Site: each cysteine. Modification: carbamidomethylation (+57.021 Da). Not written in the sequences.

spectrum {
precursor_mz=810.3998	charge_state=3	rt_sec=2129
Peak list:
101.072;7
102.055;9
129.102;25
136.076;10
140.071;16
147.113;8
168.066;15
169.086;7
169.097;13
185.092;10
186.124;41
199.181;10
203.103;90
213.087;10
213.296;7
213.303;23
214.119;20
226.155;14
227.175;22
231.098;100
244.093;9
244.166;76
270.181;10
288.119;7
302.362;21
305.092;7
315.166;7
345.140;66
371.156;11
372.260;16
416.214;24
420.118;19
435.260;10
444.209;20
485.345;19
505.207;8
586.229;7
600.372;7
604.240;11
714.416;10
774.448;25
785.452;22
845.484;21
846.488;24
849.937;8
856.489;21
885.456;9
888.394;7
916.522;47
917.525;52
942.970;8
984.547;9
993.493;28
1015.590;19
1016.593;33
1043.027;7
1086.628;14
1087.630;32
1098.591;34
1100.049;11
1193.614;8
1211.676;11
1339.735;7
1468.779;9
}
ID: TENVTDATEEQINQAANDLKPK
Est. probability: 99%
Mods: none | Monoisotopic mass: 2428.1718 Da | Error: +2.4 ppm | Cleavages seen: 19 of 21 | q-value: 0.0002 | Organism: Legionella pneumophila | Specificity: one end was not made by the enzyme | Residues the ladder does not order: T1-E2, T8-E9
Identified fragments:
m/z 231.10: b2
m/z 203.10: a2
m/z 244.17: y2
m/z 345.14: b3
m/z 186.12: int(NV-CO)
m/z 1098.59: y10
m/z 993.49: y18++
m/z 129.10: y1-H2O
m/z 416.21: a4
m/z 785.45: y7
m/z 856.49: y8
m/z 214.12: int(NV)
m/z 444.21: b4
m/z 485.35: y4
m/z 372.26: y3
m/z 226.16: y2-H2O
m/z 1211.68: y11
m/z 1100.05: y20++
m/z 714.42: y6
m/z 213.09: b2-H2O
m/z 1468.78: y13
m/z 885.46: y16++
m/z 102.06: immonium E
m/z 984.55: y9
m/z 244.09: int(EN)
m/z 942.97: y17++
m/z 147.11: y1
m/z 849.94: y15++
m/z 288.12: int(TDA)
m/z 1043.03: y19++
m/z 315.17: int(NVT)
m/z 101.07: immonium Q
m/z 600.37: y5
m/z 1339.74: y12

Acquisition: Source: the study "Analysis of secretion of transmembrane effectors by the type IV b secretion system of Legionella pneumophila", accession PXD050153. Sample organism: Legionella pneumophila. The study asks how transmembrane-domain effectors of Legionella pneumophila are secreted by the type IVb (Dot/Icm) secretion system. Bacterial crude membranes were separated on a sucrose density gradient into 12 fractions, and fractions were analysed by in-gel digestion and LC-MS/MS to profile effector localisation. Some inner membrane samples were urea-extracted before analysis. Cleavage enzyme: trypsin. Instrument: Q Exactive, HCD.